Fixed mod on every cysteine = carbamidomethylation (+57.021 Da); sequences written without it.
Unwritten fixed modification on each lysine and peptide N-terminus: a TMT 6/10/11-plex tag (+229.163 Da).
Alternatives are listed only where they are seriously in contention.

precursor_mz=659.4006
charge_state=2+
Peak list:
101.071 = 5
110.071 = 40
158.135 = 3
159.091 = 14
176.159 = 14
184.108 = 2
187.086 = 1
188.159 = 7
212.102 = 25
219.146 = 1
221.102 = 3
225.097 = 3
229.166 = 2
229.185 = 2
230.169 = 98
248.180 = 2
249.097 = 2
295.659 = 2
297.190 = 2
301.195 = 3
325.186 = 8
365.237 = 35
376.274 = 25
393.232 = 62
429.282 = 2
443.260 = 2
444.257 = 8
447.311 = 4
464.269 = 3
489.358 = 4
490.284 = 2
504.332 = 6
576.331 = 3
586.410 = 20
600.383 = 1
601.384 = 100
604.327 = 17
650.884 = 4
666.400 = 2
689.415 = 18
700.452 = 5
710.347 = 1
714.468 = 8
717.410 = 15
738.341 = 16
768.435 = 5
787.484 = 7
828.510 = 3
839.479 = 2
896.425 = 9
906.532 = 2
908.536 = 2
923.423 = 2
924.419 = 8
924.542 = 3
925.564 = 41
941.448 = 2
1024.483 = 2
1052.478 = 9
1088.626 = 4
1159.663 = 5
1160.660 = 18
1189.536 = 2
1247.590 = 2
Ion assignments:
* 184.108 = int(PN-28)
* 212.102 = int(PN)
* 230.169 = intact tag
* 301.195 = y4^2+
* 325.186 = int(PNI)
* 365.237 = a1
* 376.274 = y1
* 393.232 = b1
* 447.311 = y2
* 490.284 = b2
* 504.332 = y3
* 576.331 = a3
* 601.384 = y4
* 604.327 = b3
* 650.884 = p-17^2+
* 689.415 = a4
* 714.468 = y5
* 717.410 = b4
* 828.510 = y6
* 908.536 = y7-17
* 925.564 = y7
Interpretation: YPNIPGAK
Confidence: high
Lower-ranked matches: none found
Molecular formula: C56[13C]8H102N12[15N]2O15; Calculated mass: 1316.7858 Da; Error: +0.6 ppm; Matched intensity: 66%; Neutral mass: 1316.787 Da

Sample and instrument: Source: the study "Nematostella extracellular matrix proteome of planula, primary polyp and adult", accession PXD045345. The origin of the sample is Nematostella vectensis. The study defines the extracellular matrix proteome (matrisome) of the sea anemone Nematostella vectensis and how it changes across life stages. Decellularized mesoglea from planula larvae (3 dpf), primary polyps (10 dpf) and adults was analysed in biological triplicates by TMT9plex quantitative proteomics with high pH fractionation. Recorded for this sample: material: decellularized mesoglea (extracellular matrix). The digesting enzyme was trypsin. The measurements were made on Q Exactive.